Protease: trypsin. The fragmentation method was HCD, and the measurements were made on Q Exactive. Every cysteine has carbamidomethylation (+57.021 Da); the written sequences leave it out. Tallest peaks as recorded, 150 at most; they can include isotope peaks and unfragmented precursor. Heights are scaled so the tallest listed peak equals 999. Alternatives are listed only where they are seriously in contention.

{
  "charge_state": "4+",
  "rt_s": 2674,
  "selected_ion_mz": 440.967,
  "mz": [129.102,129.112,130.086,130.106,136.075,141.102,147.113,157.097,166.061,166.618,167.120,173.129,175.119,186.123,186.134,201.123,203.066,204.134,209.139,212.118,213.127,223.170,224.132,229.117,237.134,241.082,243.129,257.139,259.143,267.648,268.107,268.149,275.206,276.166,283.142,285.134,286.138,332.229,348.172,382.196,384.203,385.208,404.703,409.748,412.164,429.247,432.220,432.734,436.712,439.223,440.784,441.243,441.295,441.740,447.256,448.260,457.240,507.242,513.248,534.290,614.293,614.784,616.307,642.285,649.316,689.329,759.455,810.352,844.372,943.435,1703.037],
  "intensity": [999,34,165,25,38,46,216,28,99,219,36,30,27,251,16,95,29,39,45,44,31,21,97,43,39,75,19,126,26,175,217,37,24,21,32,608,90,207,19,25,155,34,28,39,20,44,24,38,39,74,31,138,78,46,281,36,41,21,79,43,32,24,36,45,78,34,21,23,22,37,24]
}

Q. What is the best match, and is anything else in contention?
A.
1. FHVEEEGKGVDSN[+0.9840]GKK (0.99)

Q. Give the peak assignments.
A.
129.102  y(1)-H2O
285.134  b(2)
447.256  y(4)
186.123  int(GK)
166.618  y(3)++
147.113  y(1)
332.229  y(3)
267.648  y(5)++
130.086  y(1)-NH3
384.203  b(3)
257.139  a(2)
224.132  y(4)++
201.123  int(VE-CO)
286.138  b(2) M+1
513.248  b(4)
649.316  y(6)
642.285  b(5)
209.139  int(HV-CO)
429.247  y(4)-H2O
229.117  int(VE)
534.290  y(5)
436.712  prec-NH3++++
237.134  int(HV)
268.149  y(5)++ M+1
167.120  y(3)++ M+1
448.260  y(4) M+1
385.208  b(3) M+1
689.329  y(13)++
614.293  b(11)++
203.066  int(DS)
157.097  int(GV)
130.106  y(1)-H2O M+1
275.206  y(2)
507.242  b(9)++